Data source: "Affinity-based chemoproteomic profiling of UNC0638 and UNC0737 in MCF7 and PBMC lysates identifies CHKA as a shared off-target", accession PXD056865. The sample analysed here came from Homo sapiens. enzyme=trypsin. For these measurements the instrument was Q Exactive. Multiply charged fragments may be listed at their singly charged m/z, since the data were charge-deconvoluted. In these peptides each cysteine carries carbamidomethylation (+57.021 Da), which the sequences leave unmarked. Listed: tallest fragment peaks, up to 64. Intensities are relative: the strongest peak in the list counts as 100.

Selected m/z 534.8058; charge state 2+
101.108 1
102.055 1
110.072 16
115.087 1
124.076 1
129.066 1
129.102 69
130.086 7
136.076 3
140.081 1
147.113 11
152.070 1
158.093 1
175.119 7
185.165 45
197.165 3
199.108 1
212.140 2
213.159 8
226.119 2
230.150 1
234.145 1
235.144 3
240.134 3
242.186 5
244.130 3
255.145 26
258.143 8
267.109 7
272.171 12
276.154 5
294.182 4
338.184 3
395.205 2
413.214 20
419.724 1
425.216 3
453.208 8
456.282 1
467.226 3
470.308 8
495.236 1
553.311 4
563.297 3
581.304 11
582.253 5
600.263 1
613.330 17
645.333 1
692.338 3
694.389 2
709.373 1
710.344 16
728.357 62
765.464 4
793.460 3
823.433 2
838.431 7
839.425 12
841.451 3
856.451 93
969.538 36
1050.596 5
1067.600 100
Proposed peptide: VLKDSLHEK
P(correct): 99%
Modifications: none; Formula: C47H81N13O15; Calculated mass: 1067.5975 Da; Precursor error: -0.4 ppm; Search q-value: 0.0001; From protein: Ras GTPase-activating-like protein IQGAP1 (IQGAP1, P46940); Location: 1166-1174; Species: Homo sapiens; Observed mass: 1067.597 Da; Stretches of unproven order: S5-L6
Assignments:
K immonium 101.108
E immonium 102.055
H immonium 110.072
y1-H2O 129.102
y1-NH3 130.086
y1 147.113
a2 185.165
b2 213.159
int. LK 242.186
int. KD 244.130
y2-H2O 258.143
int. HE 267.109
y2 276.154
int. SLH 338.184
y3-H2O 395.205
y3 413.214
y7-H2O++ 419.724
int. DSLH 453.208
b4 456.282
int. SLHE 467.226
y5 613.330
y6-H2O 710.344
y6 728.357
a7 765.464
b7 793.460
y7-NH3 839.425
y7 856.451
y8 969.538